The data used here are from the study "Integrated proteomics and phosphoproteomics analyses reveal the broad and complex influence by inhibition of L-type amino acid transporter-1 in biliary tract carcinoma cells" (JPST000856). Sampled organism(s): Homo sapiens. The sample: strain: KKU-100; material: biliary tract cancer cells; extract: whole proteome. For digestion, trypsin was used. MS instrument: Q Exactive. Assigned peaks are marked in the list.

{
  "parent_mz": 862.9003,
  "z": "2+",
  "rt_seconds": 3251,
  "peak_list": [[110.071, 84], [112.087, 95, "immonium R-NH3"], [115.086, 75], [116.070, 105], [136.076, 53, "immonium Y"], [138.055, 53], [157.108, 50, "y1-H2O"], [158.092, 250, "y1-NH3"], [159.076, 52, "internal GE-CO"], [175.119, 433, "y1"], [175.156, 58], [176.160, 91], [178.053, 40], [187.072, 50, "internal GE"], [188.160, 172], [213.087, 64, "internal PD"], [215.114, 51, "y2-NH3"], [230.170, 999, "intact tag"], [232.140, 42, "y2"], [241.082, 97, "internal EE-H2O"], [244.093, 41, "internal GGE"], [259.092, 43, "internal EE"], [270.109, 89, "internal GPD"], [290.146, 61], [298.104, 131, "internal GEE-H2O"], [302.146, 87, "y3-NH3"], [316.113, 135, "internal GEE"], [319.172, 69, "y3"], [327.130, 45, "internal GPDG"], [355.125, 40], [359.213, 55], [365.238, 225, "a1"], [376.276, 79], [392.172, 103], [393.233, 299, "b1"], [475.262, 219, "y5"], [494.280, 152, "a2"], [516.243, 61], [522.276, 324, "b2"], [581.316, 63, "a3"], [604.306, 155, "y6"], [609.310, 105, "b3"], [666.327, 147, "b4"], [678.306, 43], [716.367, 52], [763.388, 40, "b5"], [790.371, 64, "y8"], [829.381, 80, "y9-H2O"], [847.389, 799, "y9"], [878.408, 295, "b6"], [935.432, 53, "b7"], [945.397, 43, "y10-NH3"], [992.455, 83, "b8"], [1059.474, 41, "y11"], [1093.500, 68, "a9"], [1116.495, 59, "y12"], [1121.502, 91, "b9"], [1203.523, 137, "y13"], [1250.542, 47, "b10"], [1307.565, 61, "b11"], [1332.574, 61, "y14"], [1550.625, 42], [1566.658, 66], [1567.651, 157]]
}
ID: (+229.16)-YESGPDGGEEGVSGR
Chance of being right: 0.99
Chemical formula: C68[13C]4H110N19[15N]O29; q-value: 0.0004; Protein's organism: Homo sapiens; Neutral mass: 1723.786 Da; Order taken from the database: none